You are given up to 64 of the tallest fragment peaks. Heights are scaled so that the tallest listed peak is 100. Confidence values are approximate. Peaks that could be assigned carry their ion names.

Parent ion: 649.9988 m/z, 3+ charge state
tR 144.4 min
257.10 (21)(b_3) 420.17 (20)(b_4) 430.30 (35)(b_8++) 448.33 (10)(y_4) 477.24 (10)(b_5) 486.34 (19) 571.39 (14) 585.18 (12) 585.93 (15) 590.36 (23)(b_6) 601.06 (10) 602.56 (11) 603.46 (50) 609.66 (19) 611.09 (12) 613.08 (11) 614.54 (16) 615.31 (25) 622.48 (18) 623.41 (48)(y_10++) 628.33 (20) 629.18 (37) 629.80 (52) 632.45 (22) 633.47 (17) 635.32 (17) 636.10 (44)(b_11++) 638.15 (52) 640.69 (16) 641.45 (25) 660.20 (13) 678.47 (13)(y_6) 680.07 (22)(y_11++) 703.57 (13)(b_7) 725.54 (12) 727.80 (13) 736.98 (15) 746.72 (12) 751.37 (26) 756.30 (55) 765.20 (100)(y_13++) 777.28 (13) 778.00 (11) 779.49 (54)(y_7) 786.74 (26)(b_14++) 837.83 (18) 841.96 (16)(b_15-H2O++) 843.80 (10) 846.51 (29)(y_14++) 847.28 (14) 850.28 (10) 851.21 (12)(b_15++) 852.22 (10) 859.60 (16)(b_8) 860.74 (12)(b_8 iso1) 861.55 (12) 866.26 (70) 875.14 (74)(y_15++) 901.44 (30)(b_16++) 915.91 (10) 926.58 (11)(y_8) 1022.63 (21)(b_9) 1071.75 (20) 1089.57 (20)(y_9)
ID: [Carbamyl]-GVGYGILRYFTETAETK
Conf.: 90%
Competing matches: none in contention
Precursor error: +0.4 ppm
Backbone bonds with an ion: 14 of 16
Protein's organism: Bacillus subtilis
Precursor neutral mass: 1946.975 Da

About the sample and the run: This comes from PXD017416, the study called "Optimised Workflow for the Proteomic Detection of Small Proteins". organism=Bacillus subtilis subsp. subtilis str. 168. Conditions of this sample: strain: 168 trp+; material: cells; extract: Lys-C digest; method: LTQ Orbitrap Elite, CID. Which fragmentation method? CID. Fragment m/z values are accurate only to about 0.5.